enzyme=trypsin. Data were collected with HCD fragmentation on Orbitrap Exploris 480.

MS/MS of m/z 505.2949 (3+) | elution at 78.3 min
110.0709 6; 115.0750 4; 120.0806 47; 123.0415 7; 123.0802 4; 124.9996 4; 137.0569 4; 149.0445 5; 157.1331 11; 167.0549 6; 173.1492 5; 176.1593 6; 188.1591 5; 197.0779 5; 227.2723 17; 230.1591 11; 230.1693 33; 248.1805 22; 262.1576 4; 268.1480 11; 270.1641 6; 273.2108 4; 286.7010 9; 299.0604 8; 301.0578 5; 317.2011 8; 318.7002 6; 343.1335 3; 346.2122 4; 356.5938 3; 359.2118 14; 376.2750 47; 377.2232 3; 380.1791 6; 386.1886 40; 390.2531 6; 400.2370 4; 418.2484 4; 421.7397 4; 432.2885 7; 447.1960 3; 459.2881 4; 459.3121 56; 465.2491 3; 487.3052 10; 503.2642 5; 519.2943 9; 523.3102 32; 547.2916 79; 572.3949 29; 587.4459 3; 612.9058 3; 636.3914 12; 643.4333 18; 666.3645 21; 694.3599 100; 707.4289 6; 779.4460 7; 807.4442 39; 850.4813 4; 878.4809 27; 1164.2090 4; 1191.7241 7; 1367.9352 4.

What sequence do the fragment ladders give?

The precursor is at m/z 505.2949, its charge is 3+, and its neutral mass is 1512.863 Da.

Reading from the C-terminal end, the y series starts at water plus a proton (19.018):
y1 376.2750: +357.2572 = K(+229.16)
y2 523.3102: +147.0352 = M(+15.99)
y3 636.3914: +113.0812 = L/I
y4 707.4289: +71.0375 = A
From the last y ion to the whole peptide (MH+): 806.44 = residues left unassigned

b-ion ladder, read starting at the N-terminus, from a single proton (1.007):
b1 317.2011: +316.1938 = S with the terminal +229.16
b2 418.2484: +101.0473 = T
b3 547.2916: +129.0432 = E
b4 694.3599: +147.0683 = F
b5 807.4442: +113.0843 = L/I
b6 878.4809: +71.0367 = A
Difference between MH+ less water and the last b ion: 617.38 = residues left unassigned

The match is (tmt)-STEFLALM(ox)K(tmt) (calculated mass 1512.863 Da). These steps cannot tell L from I.

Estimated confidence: 0.99
Marked peaks:
376.2750: y1 +K(tmt)
523.3102: y2 +M(ox)
262.1576: y2++
636.3914: y3 +L
318.7002: y3++
707.4289: y4 +A
317.2011: b1 +(tmt)-S
418.2484: b2 +T
547.2916: b3 +E
694.3599: b4 +F
807.4442: b5 +L
878.4809: b6 +A
459.3121: y2-CH4SO
230.1591: y2-CH4SO++
572.3949: y3-CH4SO
286.7010: y3-CH4SO++
643.4333: y4-CH4SO
400.2370: b2-H2O
390.2531: a2
519.2943: a3
666.3645: a4
779.4460: a5
850.4813: a6
120.0806: Imm-F
230.1693: tag ion